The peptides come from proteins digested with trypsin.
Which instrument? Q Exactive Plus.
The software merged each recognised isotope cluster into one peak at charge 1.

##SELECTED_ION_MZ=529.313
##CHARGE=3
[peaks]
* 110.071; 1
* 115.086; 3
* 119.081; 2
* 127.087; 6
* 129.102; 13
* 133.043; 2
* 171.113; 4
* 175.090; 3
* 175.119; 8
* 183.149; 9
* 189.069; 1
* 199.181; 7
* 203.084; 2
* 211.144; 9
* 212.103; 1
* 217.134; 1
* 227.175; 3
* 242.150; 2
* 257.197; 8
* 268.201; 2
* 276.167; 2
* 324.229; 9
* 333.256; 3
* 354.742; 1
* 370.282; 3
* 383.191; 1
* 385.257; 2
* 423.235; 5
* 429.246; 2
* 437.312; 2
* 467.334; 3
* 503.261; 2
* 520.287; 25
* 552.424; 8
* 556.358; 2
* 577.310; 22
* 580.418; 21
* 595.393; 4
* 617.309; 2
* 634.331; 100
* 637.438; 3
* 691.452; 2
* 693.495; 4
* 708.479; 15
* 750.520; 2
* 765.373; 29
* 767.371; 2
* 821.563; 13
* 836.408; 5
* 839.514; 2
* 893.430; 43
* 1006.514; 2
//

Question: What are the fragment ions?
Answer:
b2 2+	129.102
int(IG)	171.113
int(AM-CO)	175.090
y1	175.119
int(PI-CO)	183.149
int(MG)	189.069
int(IL-CO)	199.181
int(AM)	203.084
int(PI)	211.144
int(GGP)	212.103
int(IL)	227.175
int(IGA)	242.150
b2	257.197
y2	276.167
int(PIL)	324.229
y7 2+	383.191
y3	423.235
int(PILI)	437.312
b4	467.334
y4-NH3	503.261
y4	520.287
a5	552.424
y5	577.310
b5	580.418
y6-NH3	617.309
y6	634.331
b7	750.520
y7	765.373
b8	821.563
y8	836.408
y9	893.430
y10	1006.514

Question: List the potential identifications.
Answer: KKPILIGAMGGPFTR, high

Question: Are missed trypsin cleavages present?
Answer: 1, on the C-terminal side of K1.

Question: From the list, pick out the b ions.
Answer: b2, b4, b5, b7 and b8.

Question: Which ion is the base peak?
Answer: Peak at m/z 634.331, assigned y6: the last 6 residues (GGPFTR), charge 1+.

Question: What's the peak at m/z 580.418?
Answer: You are looking at b5 at m/z 580.418, which corresponds to the first 5 residues (KKPIL), charge 1+.